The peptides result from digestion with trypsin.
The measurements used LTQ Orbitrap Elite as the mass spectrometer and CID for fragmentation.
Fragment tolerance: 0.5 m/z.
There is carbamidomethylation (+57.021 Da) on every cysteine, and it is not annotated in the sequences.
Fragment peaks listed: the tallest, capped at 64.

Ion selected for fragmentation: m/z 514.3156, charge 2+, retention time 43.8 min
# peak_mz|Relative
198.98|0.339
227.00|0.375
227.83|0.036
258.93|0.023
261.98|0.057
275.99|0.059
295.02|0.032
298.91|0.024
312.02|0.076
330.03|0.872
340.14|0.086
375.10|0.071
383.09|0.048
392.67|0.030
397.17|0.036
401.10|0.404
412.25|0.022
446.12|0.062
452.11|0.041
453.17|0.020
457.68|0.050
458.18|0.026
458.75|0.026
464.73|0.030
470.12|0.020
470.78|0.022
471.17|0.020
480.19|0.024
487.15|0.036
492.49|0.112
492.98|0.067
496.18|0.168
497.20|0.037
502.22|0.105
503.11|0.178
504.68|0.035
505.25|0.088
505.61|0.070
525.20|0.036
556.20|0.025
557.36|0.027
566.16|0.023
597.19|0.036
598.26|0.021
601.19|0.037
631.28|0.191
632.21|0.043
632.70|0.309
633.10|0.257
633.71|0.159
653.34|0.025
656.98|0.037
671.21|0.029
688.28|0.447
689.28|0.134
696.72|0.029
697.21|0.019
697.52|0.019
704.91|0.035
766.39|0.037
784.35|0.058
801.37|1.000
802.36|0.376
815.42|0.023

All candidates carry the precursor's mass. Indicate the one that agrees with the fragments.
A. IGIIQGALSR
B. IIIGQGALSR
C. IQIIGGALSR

Candidate B. b and y ions matched: 10 for A, 15 for B and 8 for C.

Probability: 0.99
Assignments:
* 801.37 = y8
* 688.28 = y7
* 401.10 = y8^2+
* 802.36 = y8 isotope
* 227.00 = b2
* 198.98 = a2
* 631.28 = y6
* 503.11 = y5
* 689.28 = y7 isotope
* 505.25 = prec-H2O^2+
* 340.14 = b3
* 375.10 = y3
* 446.12 = y4
* 784.35 = y8-NH3
* 261.98 = y2
* 632.21 = y6 isotope
* 766.39 = b8
* 397.17 = b4
* 525.20 = b5
* 671.21 = y7-NH3
* 653.34 = b7